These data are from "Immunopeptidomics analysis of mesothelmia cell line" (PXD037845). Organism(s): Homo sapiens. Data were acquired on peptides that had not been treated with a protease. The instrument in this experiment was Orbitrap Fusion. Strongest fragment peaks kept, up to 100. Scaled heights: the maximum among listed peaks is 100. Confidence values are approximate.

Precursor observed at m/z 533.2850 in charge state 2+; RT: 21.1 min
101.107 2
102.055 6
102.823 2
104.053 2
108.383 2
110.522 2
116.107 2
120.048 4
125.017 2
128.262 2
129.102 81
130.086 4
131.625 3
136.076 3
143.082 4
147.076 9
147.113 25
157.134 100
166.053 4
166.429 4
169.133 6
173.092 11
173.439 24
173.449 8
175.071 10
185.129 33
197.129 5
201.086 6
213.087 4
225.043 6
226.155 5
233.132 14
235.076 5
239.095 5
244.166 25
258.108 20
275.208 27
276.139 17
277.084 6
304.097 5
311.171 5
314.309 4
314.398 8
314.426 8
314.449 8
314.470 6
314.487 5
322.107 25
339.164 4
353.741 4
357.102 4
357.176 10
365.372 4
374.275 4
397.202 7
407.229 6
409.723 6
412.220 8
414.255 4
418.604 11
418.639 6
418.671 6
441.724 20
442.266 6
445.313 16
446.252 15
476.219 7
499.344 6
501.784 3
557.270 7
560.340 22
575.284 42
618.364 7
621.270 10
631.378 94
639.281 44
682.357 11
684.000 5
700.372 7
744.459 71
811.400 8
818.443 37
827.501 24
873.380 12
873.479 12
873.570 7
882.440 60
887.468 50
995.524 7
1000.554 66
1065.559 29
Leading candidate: SSM(ox)IADAVKK 99%
Mods: oxidation on M3
Elemental formula: C44H80N12O16S
Monoisotopic mass: 1064.5536 Da
Error: +1.7 ppm
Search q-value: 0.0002
From protein: Isocitrate dehydrogenase [NAD] subunit beta, mitochondrial (IDH3B, O43837)
Protein positions: 342-351
Organism: Homo sapiens
Measured neutral mass: 1064.555 Da
Matched peaks:
147.113 → y1
275.208 → y2
374.275 → y3
445.313 → y4
560.340 → y5
631.378 → y6
744.459 → y7
446.252 → y8²⁺
175.071 → b2
322.107 → b3
129.102 → y1-H2O
130.086 → y1-NH3
827.501 → y8-CH4SO
873.479 → y8-H2O
414.255 → y8-CH4SO²⁺
258.108 → b3-CH4SO
304.097 → b3-H2O
147.076 → a2
1065.559 → prec
357.176 → ADAV internal
101.107 → imm(K)
104.053 → imm(M)
Probably mixed in: AIAEM(ox)KYPK, 2+, precursor 533.78. Ions: b2 185.129, y2 244.166, y3 407.229, y5 682.357, y6 811.400, y7 882.440, y8 995.524